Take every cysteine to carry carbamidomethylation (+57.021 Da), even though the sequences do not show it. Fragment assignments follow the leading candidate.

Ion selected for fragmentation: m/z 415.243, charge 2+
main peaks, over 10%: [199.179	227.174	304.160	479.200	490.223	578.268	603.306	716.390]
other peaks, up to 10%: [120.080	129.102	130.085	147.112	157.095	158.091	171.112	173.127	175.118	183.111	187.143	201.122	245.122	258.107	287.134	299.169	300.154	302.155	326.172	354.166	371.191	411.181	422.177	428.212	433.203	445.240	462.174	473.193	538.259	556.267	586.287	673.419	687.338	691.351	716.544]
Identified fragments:
y1+ +R: 175.118
y2+ +E: 304.160
y3+ +E: 433.203
y4+ +G: 490.223
y5+ +L: 603.306
y5++: 302.155
y6+ +L: 716.390
b2+ +LL: 227.174
y1-NH3+: 158.091
y2-NH3+: 287.134
y4-NH3+: 473.193
a2+: 199.179
int(LG): 171.112
int(LGE): 300.154
Proposed peptide: LLLGEER
How sure: 0.99
Chemical formula: C36H64N10O12 | Explained intensity: 76% | Backbone bonds with an ion: 6 of 6 | Species: Caenorhabditis elegans | Measured neutral mass: 828.471 Da | Stretches of unproven order: none

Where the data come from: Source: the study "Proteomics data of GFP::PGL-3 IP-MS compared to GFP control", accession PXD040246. The sample comes from Caenorhabditis elegans. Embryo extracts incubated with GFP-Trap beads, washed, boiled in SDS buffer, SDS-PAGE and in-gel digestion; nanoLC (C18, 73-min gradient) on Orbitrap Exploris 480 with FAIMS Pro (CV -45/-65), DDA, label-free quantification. Recorded for this sample: material: embryos; treatment: heat stress (26 °C); extract: GFP-Trap immunoprecipitation. The digesting enzyme was trypsin. Peptides were fragmented with HCD and the spectra were recorded on Orbitrap Exploris 480.